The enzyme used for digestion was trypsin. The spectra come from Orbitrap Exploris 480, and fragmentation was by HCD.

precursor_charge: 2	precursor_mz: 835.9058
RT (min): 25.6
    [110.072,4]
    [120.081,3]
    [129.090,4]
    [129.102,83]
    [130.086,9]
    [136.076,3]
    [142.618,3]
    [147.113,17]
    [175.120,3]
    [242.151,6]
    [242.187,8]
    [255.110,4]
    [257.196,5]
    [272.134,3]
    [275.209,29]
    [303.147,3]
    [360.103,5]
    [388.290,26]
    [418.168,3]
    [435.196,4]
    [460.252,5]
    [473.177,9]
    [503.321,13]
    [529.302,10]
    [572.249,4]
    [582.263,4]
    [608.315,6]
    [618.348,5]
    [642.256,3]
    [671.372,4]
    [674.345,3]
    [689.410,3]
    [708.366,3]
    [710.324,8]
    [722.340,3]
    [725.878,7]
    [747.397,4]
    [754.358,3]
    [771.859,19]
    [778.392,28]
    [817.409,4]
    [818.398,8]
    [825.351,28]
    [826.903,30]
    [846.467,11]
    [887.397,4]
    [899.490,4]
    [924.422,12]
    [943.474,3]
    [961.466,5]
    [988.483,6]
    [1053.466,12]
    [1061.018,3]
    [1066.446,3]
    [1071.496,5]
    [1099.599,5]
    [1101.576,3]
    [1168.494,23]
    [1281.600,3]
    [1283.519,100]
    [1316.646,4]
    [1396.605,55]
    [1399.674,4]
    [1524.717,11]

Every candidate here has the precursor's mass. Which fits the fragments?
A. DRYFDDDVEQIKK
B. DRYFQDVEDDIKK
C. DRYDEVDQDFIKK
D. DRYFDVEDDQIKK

The peptide is DRYFQDVEDDIKK (B). b and y ions matched to peaks: 12 for A, 22 for B, 11 for C and 12 for D.

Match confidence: near certain
What each peak is: 120.081 [F immonium] | 129.102 [y1-H2O] | 130.086 [y1-NH3] | 136.076 [Y immonium] | 147.113 [y1] | 242.187 [IK internal] | 255.110 [b2-NH3] | 257.196 [y2-H2O] | 272.134 [b2] | 275.209 [y2] | 360.103 [EDD internal] | 388.290 [y3] | 418.168 [b3-NH3] | 435.196 [b3] | 503.321 [y4] | 582.263 [b4] | 618.348 [y5] | 642.256 [b10^2+] | 710.324 [b5] | 747.397 [y6] | 778.392 [y12^2+] | 825.351 [b6] | 826.903 [p-H2O^2+] | 846.467 [y7] | 924.422 [b7] | 943.474 [y8-H2O] | 961.466 [y8] | 1053.466 [b8] | 1168.494 [b9] | 1283.519 [b10] | 1396.605 [b11] | 1399.674 [y11] | 1524.717 [b12]
Probably co-isolated: GYHDVTVDIAAPVEGK (2+, m/z 835.92): 473.177 [b4] | 529.302 [y5] | 572.249 [b5] | 671.372 [y7] | 887.397 [b8] | 899.490 [y9] | 1099.599 [y11]